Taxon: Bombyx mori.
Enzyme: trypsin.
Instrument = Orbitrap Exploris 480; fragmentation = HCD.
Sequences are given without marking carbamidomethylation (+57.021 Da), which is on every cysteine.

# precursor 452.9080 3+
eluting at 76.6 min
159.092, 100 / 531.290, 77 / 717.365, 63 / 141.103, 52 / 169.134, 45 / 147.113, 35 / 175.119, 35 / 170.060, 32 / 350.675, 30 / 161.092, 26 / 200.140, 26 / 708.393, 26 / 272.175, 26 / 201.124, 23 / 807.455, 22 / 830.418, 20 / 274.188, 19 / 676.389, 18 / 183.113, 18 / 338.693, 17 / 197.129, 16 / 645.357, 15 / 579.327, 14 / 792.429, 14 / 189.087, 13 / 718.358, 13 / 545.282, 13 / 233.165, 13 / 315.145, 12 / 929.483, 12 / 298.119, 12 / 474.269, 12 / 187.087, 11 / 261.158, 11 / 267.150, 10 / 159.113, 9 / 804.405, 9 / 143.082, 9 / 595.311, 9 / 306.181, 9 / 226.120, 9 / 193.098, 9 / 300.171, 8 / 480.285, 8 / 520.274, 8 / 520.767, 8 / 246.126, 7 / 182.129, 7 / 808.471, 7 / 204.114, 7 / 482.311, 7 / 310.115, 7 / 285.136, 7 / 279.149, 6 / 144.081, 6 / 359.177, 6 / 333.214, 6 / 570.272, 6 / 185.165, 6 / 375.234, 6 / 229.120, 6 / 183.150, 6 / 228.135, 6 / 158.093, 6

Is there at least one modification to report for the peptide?
No, there is none to report.

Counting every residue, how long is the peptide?
Its length is 11 residues.

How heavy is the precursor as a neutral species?
It comes to 1355.702 Da, via (m/z − 1.00728) × 3.

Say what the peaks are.
y1 +K (147.113) | y2 +N (261.158) | y4 +HF (545.282) | y6^2 +GD (359.177) | y7 +L (830.418) | y8 +V (929.483) | b2 +IW (300.171) | y9-H2O^2 (520.274) | y9-NH3^2 (520.767) | a2 (272.175) | internal-GDH (310.115) | Imm-W (159.092)

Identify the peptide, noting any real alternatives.
IWQVLGDHFNK [0.99]